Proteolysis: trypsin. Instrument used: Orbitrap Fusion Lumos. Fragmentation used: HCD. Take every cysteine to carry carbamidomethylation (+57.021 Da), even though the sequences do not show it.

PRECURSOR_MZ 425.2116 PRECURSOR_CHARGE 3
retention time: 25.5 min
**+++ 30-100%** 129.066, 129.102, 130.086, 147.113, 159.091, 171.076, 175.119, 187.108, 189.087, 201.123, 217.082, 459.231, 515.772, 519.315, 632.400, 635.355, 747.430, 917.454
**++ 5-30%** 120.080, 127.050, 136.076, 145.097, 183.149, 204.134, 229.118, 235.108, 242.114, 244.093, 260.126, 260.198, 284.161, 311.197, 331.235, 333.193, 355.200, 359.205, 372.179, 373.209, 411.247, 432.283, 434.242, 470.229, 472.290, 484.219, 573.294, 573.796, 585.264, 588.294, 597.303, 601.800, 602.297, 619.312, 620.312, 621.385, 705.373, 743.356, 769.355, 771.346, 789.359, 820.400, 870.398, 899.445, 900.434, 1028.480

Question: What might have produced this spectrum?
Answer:
1. AGDLPDRDTWK (prob. 99%)

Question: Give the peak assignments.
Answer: b2 at 129.07 | y1-H2O at 129.10 | y1-NH3 at 130.09 | y1 at 147.11 | W immonium at 159.09 | b3 at 244.09 | y2 at 333.19 | y3 at 434.24 | y7++ at 459.23 | PDRD internal at 484.22 | y8++ at 515.77 | y9++ at 573.29 | y9++ isotope at 573.80 | PDRDT internal at 585.26 | y10++ at 601.80 | y10++ isotope at 602.30 | y5 at 705.37 | PDRDTW internal at 771.35 | y6 at 820.40 | y7-H2O at 899.45 | y7-NH3 at 900.43 | y7 at 917.45
Further peaks fit a co-eluting peptide: TDISTALK/2 at m/z 424.74, with b2 at 217.08 | y2 at 260.20 | y3 at 331.24 | y4 at 432.28 | y5 at 519.32 | y6 at 632.40 | y7 at 747.43